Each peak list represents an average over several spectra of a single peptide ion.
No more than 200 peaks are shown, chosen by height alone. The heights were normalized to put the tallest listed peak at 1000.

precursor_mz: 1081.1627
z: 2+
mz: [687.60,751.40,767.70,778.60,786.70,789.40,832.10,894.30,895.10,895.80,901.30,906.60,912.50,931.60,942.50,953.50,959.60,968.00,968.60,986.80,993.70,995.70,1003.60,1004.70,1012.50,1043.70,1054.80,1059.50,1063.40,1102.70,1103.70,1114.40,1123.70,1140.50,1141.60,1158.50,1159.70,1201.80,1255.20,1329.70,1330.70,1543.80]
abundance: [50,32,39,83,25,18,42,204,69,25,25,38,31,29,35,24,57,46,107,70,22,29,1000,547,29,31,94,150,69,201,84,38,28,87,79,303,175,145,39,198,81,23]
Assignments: 1003.60 = y9; 1004.70 = y9 13C; 1158.50 = b10; 894.30 = y16^2; 1102.70 = y10; 1329.70 = y12; 1159.70 = b10 13C; 1059.50 = b9; 1201.80 = y11; 1140.50 = b10-18; 1103.70 = y10 13C; 1330.70 = y12 13C; 968.00 = y17^2; 906.60 = y8; 942.50 = b8-18; 1543.80 = y14
Proposed sequence: LLFPM[+15.9949]TLQVVPPPVLVLLR, 90%
PTMs: oxidation on M5
Formula: C105H177N23O23S
Theoretical neutral mass: 2160.3108 Da
Share of listed intensity explained: 74%
Bond coverage: 8 of 18
Protein: Protein sak1 (sak1, P48383)
Residues: 458-476

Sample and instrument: The sample was sourced from Schizosaccharomyces pombe. The fragments were produced by CID. MS2 resolution: low (0.5 m/z tolerance).